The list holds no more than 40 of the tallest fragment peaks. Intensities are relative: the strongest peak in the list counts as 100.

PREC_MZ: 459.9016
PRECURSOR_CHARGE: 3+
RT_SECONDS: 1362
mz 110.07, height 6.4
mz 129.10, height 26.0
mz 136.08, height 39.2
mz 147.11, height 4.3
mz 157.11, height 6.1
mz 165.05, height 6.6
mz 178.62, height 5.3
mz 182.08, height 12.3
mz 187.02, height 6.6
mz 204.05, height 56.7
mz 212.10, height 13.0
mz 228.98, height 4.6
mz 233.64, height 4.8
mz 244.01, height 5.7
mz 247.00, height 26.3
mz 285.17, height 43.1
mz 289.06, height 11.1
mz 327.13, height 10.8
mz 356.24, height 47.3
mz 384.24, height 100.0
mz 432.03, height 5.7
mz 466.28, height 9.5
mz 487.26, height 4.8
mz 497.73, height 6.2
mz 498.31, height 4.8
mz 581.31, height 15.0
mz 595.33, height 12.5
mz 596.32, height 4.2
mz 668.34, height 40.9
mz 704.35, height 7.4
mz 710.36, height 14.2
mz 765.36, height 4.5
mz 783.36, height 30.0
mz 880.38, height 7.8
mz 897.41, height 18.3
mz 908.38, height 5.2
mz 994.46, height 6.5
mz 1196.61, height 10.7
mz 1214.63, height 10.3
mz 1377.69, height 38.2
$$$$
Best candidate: RQVPNDSDRKY, 99%
Calculated monoisotopic mass: 1376.6797 Da; Intensity explained: 71%; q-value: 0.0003; Precursor neutral mass: 1376.683 Da; Order not fixed by the main ion series: R1-Q2, R9-K10
Annotated peaks: b3 (384.24); a3 (356.24); b2 (285.17); y5 (668.34); imm(Y) (136.08); prec (1377.69); y6 (783.36); y7 (897.41); y4 (581.31); b6 (710.36); int PN (212.10); b5 (595.33); y1 (182.08); int PND (327.13); b10 (1196.61); y3 (466.28); y7-NH3 (880.38); y8 (994.46); y8++ (497.73); int SDRK (487.26); y3++ (233.64); y6-H2O (765.36)

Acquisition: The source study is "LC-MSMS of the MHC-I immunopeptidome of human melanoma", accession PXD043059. The biological material was derived from Homo sapiens. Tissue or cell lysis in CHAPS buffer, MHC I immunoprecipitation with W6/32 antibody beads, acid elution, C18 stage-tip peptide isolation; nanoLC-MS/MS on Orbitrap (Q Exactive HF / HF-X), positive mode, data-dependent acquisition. Recorded for this sample: extract: MHC class I immunoprecipitated peptides. These are peptides measured without any protease digest.